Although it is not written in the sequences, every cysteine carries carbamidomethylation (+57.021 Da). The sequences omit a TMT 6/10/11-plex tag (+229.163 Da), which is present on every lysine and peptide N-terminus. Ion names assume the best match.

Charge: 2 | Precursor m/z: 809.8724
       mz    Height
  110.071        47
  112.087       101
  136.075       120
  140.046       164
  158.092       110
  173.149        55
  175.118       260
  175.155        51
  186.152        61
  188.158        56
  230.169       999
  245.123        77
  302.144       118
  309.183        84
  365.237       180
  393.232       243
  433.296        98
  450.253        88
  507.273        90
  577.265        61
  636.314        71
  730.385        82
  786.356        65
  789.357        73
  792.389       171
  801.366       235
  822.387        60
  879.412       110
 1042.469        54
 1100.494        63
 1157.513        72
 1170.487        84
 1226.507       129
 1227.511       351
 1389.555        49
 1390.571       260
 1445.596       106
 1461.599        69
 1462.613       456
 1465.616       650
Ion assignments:
175.118  y1 +R
577.265  y7
1226.507  y16
393.232  b1 +Y
450.253  b2 +G
507.273  b3 +G
822.387  b8
879.412  b9 +G
1042.469  b10 +Y
158.092  y1-NH3
245.123  y2-NH3
302.144  y3-NH3
365.237  a1
112.087  imm. R-NH3
136.075  imm. Y
230.169  tag ion
Best hit: YGGGGSGGGYGGGSGSR (confidence 90%)
Chemical formula: C63[13C]4H100N21[15N]O25
Calculated monoisotopic mass: 1617.7335 Da
Precursor mass error: -2.0 ppm
Share of listed intensity explained: 45%
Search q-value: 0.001
Protein match: Keratin, type I cytoskeletal 9 (KRT9, P35527)
Location: 497-513
Protein's organism: Homo sapiens

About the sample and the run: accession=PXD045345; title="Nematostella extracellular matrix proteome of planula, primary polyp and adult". Origin (species): Nematostella vectensis. Sample conditions: material: decellularized mesoglea (extracellular matrix). Digestion enzyme: trypsin. Instrument used: Q Exactive.